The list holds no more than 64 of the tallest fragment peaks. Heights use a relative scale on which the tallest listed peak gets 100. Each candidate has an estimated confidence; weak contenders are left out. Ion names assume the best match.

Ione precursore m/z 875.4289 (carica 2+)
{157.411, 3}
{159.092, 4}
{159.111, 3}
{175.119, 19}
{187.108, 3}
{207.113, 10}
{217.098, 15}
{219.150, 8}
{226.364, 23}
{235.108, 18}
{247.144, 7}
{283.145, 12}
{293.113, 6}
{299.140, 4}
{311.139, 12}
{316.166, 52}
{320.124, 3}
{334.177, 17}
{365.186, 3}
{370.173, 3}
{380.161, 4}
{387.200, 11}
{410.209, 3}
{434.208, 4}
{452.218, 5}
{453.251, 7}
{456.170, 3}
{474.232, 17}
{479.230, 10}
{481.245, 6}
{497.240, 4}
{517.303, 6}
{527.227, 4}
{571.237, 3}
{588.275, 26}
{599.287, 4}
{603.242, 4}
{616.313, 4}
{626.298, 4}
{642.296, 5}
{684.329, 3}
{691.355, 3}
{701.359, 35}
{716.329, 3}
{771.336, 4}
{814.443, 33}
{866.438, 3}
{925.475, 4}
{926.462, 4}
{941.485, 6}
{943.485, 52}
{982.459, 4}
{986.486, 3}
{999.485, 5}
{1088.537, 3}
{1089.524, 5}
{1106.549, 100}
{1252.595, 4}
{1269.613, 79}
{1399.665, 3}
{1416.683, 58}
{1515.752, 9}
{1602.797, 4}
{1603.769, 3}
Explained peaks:
y1	175.119
internal SV	187.108
a2	207.113
b2-H2O	217.098
internal VF-CO	219.150
b2	235.108
internal VF	247.144
internal FY-CO	283.145
internal YE	293.113
internal FY	311.139
b3-H2O	316.166
b3	334.177
y3-NH3	370.173
y3	387.200
internal VFY	410.209
a4	453.251
y4	474.232
b4	481.245
internal SVFY	497.240
y5	588.275
internal FYYE	603.242
b5-H2O	626.298
y6-NH3	684.329
y6	701.359
y7	814.443
y8-H2O	925.475
y8-NH3	926.462
y8	943.485
y9-H2O	1088.537
y9-NH3	1089.524
y9	1106.549
y10-NH3	1252.595
y10	1269.613
y11-NH3	1399.665
y11	1416.683
y12	1515.752
y13	1602.797
Sequences that fit:
1. FSVFYYEILNSPDR | very high
Modifications: none
Share of listed intensity explained: 84%
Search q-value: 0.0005
Taxon: Homo sapiens
Precursor neutral mass: 1748.843 Da
Specificity: one end was not made by the enzyme
Order not shown by the fragments: P12-D13

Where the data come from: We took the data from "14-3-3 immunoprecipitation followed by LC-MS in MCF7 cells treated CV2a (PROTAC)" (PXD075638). Organism of origin: Homo sapiens. Sample details: strain: MCF7; material: cells; extract: pan-14-3-3 immunoprecipitation. Digestion: trypsin. The instrument was Orbitrap Exploris 480, and the fragmentation method was HCD.